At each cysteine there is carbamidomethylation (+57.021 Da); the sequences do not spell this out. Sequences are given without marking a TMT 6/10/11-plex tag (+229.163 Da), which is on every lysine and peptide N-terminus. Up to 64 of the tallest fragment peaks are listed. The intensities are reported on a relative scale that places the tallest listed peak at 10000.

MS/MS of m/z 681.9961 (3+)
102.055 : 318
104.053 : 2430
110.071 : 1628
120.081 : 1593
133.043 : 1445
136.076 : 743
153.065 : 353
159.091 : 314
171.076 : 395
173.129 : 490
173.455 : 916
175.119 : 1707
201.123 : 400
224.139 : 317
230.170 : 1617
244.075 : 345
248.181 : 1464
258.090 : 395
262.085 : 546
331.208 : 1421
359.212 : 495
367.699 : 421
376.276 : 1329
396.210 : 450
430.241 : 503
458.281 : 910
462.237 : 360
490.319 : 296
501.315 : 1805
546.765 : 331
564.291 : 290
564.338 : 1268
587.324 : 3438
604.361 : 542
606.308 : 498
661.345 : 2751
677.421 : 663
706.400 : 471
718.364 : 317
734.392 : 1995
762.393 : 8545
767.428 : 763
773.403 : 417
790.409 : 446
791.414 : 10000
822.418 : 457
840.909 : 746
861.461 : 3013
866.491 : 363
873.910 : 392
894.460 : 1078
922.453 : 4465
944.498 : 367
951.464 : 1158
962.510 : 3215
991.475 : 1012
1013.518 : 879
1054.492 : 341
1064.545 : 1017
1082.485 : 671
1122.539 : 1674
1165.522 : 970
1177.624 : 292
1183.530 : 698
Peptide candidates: {"EVEFGMCTVTCGIGVR": "90%"}
Elemental formula: C83[13C]4H143N22[15N]O27S3 | Calculated mass: 2042.9790 Da | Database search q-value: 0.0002 | Protein: Sperm acrosome membrane-associated protein 1 (SPACA1, Q9HBV2) | Position in protein: 78-93 | Organism: Homo sapiens | Precursor neutral mass: 2042.966 Da | Order taken from the database: G12-I13, G14-V15
Assignments:
m/z 102.06: imm E
m/z 104.05: imm M
m/z 120.08: imm F
m/z 133.04: imm C(cam)
m/z 173.13: internal TV-CO
m/z 175.12: y1
m/z 201.12: internal TV
m/z 230.17: cleaved tag
m/z 244.08: internal CT-H2O
m/z 262.09: internal CT
m/z 331.21: y3
m/z 359.21: b1
m/z 458.28: b2
m/z 501.32: y5
m/z 587.32: b3
m/z 661.35: y6
m/z 706.40: a4
m/z 734.39: b4
m/z 762.39: y7
m/z 773.40: b5-H2O
m/z 791.41: b5
m/z 861.46: y8
m/z 894.46: a6
m/z 922.45: b6
m/z 944.50: y9-H2O
m/z 962.51: y9
m/z 1054.49: a7
m/z 1082.49: b7
m/z 1122.54: y10
m/z 1165.52: b8-H2O
m/z 1183.53: b8

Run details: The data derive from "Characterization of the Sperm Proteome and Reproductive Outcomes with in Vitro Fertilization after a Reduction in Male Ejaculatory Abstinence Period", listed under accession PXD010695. The sample was sourced from Homo sapiens. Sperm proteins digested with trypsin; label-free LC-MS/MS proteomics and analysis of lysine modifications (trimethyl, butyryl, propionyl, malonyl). The sample: material: sperm from semen; clinical group: normal. The protease here was trypsin. Instrument and fragmentation method: Orbitrap Fusion, HCD.